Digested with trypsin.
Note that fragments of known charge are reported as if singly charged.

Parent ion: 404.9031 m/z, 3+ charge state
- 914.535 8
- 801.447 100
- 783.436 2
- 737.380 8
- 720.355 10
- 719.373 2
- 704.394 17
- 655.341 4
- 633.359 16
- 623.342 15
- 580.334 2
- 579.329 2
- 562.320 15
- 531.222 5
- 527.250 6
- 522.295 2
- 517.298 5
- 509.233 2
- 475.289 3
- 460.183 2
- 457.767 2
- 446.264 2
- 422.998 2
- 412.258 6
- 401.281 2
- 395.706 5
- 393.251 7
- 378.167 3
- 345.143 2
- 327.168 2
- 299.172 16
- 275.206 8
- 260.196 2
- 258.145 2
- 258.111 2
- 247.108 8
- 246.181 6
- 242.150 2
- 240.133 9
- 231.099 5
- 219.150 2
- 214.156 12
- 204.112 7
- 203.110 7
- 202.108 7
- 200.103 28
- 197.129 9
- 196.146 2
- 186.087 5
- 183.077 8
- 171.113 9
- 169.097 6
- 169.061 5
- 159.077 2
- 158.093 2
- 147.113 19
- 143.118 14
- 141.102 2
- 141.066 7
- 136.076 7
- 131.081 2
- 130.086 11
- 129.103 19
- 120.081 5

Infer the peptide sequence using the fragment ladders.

The precursor m/z of 404.9031 at charge 3+ translates to a neutral mass of 1211.687 Da.

Start at 19.018 (water plus a proton) and follow the y series from the C-terminus:
y1 147.113: +128.095 = K
y2 275.206: +128.093 = K
y4 475.289: +200.083 = possibly A + E (order not shown)
y5 562.320: +87.031 = S
y6 633.359: +71.039 = A
y7 704.394: +71.035 = A
y8 801.447: +97.053 = P
y9 914.535: +113.088 = L/I
Difference between MH+ and the last y ion: 298.16 = residues left unassigned

b ladder as read from the N-terminus, with a proton (1.007) as the base:
b2 171.113: +170.106 = possibly A + V, or G + L/I (order not shown)
b3 299.172: +128.059 = Q
b4 412.258: +113.086 = L/I

Result: <gap 170.106>QLPAAS<gap 200.083>KK, incomplete where a mass is shown. L stands for leucine or isoleucine, which have the same mass.

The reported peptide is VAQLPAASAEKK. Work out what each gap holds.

The gap of 170.106 is VA, calculated 170.106.
The gap of 200.083 is AE, calculated 200.080.
The peptide's calculated mass is 1211.687 Da.

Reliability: 0.99
Ions assigned: y1 at 147.11; y2 at 275.21; y4 at 475.29; y5 at 562.32; y6 at 633.36; y7 at 704.39; y8 at 801.45; y9 at 914.54; y9++ at 457.77; b2 at 171.11; b3 at 299.17; b4 at 412.26; y1-H2O at 129.10; y1-NH3 at 130.09; y8-H2O at 783.44; a2 at 143.12; internal AS-CO at 131.08; internal AS-H2O at 141.07; internal PA-CO at 141.10; internal AS at 159.08; internal PA at 169.10; internal AQ at 200.10; internal QL-CO at 214.16; internal PAA at 240.13; internal QL at 242.15; internal EK at 258.15; internal PAAS at 327.17; internal PAASAE at 527.25